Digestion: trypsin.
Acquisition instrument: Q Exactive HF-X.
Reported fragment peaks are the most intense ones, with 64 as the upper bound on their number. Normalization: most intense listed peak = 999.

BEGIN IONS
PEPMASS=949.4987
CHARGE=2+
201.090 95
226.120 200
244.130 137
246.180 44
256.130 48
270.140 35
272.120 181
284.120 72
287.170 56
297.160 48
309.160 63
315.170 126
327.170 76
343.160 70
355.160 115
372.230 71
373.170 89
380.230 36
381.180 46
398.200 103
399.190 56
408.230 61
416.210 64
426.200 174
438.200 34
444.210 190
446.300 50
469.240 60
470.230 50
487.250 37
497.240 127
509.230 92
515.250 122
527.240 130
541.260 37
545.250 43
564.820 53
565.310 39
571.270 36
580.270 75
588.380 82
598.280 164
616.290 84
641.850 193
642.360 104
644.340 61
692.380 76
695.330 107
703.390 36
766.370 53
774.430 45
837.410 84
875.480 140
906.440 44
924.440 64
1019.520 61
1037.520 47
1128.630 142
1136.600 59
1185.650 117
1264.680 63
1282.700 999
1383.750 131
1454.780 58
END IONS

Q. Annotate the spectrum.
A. y2 +VK at 246.180, y4 +SI at 446.300, y6 +AA at 588.380, y7 +D at 703.390, y8 +A at 774.430, y9 +T at 875.480, y12 +PGV at 1128.630, y12 2+ at 564.820, y13 +G at 1185.650, y14 +P at 1282.700, y14 2+ at 641.850, y15 +T at 1383.750, y15 2+ at 692.380, y16 +A at 1454.780, b3 +ATA at 244.130, b4 +A at 315.170, b5 +E at 444.210, b6 +A at 515.250, b7 +T at 616.290, b11 at 924.440, y14-H2O at 1264.680, b3-H2O at 226.120, b4-H2O at 297.160, b5-H2O at 426.200, b6-H2O at 497.240, b7-H2O at 598.280, b8-H2O at 695.330, b11-H2O at 906.440, a4 at 287.170, a6 at 487.250, int TPG at 256.130, int AAEA at 343.160, int TAAE at 373.170, int EATP at 399.190, int PGVTAD at 541.260

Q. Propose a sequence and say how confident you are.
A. ATAAEATPGPGVTADAASIVK
Reliability: almost certain, 99%
Other possibilities: none found

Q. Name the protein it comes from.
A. H/ACA ribonucleoprotein complex subunit DKC1 (Dkc1, P40615), residues 427 to 447.